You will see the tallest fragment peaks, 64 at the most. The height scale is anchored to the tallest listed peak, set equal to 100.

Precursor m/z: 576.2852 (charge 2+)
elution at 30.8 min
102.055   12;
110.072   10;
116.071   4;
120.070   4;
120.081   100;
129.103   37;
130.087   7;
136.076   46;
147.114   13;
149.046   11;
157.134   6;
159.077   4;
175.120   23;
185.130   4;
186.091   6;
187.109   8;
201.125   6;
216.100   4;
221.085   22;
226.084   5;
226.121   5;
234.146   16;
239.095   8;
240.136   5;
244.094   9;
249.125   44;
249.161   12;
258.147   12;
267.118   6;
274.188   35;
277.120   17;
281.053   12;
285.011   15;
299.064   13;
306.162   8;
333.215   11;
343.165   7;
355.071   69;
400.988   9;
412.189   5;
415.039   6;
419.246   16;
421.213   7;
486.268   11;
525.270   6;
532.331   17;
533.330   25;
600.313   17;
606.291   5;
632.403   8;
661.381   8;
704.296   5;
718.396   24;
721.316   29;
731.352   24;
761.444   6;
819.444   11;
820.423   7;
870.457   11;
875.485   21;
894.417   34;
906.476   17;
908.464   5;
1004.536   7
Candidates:
  SGIYMNPDVR	0.90
Modified residues: none
Calculated monoisotopic mass: 1150.5441 Da
Precursor error: +10.2 ppm
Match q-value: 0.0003
From protein: Mitochondrial intermediate peptidase (OCT1, P35999)
Protein's organism: Saccharomyces cerevisiae
Precursor neutral mass: 1150.556 Da
Residues whose order the peaks leave open: S1-I3, P7-D8
Ions assigned: immonium Y 136.076 | y1 175.120 | b3-H2O 240.136 | b3 258.147 | y2 274.188 | b4 421.213 | y4 486.268 | y5 600.313 | y6 731.352 | y7 894.417
Probably mixed in: FENEVSIVSK (2+), giving y1 147.114 | y2 234.146 | b2 277.120 | y3 333.215 | y5 533.330 | y6 632.403 | y7 761.444 | y8 875.485 | y9 1004.536

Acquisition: Sample source (organism): Saccharomyces cerevisiae. The study screens AMPylated (and phosphorylated) proteins in yeast mitochondria from wild-type cells and cells lacking the SelO-family AMPylase Fmp40. Percoll-purified mitochondria from both strains were analysed label-free, alongside Trx3-myc pull-downs from both backgrounds. A role for Atp16 serine 29 modification in ATP synthase coupling was then tested with point mutants. Conditions of this sample: material: mitochondria; genotype: fmp40 deletion; method: Orbitrap Exploris 480, DDA positive mode. Protein cleavage by trypsin. Fragmentation by HCD.